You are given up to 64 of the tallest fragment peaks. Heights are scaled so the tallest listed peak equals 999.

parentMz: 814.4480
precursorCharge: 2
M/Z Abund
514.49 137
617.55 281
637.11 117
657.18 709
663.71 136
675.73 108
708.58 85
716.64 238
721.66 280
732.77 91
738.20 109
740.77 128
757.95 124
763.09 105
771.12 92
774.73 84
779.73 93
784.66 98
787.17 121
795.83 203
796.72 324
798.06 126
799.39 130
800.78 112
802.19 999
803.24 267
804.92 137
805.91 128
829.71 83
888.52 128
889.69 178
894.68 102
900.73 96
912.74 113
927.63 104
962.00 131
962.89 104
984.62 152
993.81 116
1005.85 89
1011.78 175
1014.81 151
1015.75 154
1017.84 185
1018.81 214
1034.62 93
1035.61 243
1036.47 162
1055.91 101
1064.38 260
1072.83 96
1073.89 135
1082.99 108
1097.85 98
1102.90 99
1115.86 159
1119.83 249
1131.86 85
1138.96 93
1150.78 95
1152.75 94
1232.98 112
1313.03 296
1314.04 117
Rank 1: SVEPLSDALVSILER
Estimated probability: 99%
Not ruled out: nothing close
Molecular formula: C71H122N18O25
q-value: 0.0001
Source protein: FAD-binding PCMH-type domain-containing protein (SELMODRAFT_2240, D8TG80)
Protein positions: 400-414
Organism: Selaginella moellendorffii
Order not shown by the fragments: P4-L5, S11-R15
Ion assignments:
y12++	657.18
y12	1313.03
y5	617.55
y13++	721.66
y6	716.64
b10	1011.78
y9	1015.75
y12 iso1	1314.04
b9-H2O	894.68
y10	1102.90
y8	900.73
y14++	771.12
y7	829.71

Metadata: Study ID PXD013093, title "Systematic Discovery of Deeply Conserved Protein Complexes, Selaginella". organism=Selaginella moellendorffii. The sample: run type: fraction series; material: green tissue; extract: native protein extract, size exclusion chromatography; fraction: SEC fraction 26. Protease for the digest: trypsin. Source instrument: Orbitrap Fusion Lumos. Fragment m/z values are accurate only to about 0.5.